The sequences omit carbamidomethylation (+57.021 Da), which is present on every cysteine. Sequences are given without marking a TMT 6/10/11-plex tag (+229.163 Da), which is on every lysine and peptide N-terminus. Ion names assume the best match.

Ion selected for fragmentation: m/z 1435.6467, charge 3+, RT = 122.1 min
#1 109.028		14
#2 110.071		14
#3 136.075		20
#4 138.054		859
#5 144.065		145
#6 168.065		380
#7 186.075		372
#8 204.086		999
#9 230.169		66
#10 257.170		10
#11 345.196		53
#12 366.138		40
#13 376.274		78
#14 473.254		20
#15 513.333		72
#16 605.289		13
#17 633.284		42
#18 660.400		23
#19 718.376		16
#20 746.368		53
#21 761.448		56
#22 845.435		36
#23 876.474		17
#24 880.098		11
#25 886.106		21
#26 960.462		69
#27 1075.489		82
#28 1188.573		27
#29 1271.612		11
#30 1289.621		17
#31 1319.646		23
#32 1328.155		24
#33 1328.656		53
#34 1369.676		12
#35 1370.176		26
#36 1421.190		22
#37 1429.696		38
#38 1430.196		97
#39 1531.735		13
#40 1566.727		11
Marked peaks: 110.07 (H immonium) | 136.08 (Y immonium) | 138.05 (ox HexNAc fragment) | 144.07 (ox HexNAc fragment) | 168.07 (ox HexNAc-2H2O) | 186.08 (ox HexNAc-H2O) | 204.09 (ox HexNAc) | 230.17 (tag ion) | 257.17 (y2 2+) | 345.20 (b1) | 366.14 (ox HexHexNAc) | 376.27 (y1) | 473.25 (b2) | 513.33 (y2) | 605.29 (a3) | 633.28 (b3) | 660.40 (y3) | 718.38 (a4) | 746.37 (b4) | 761.45 (y4) | 845.44 (b5) | 876.47 (y5) | 960.46 (b6) | 1075.49 (b7) | 1188.57 (b8) | 1271.61 (b9-H2O) | 1289.62 (b9) | 1328.16 (Y0 2+) | 1328.66 (Y0 2+ M+1) | 1429.70 (Y1 2+) | 1430.20 (Y1 2+ M+1) | 1566.73 (b11)
Candidate: DQCIVDDITYNVNDTFHK with an N-glycan of about 1648 Da, composition not settled, taking the precursor as the M+2 isotope peak, strong
Observed mass: 4303.918 Da

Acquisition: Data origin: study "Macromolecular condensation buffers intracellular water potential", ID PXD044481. The sample was sourced from Mus musculus. Recorded for this sample: material: primary lung fibroblasts; tmt channels: control, hypoosmotic, hyperosmotic, low temperature, high temperature (duplicates) mixed in one run. The proteins had been digested by trypsin. Acquired on Q Exactive with HCD.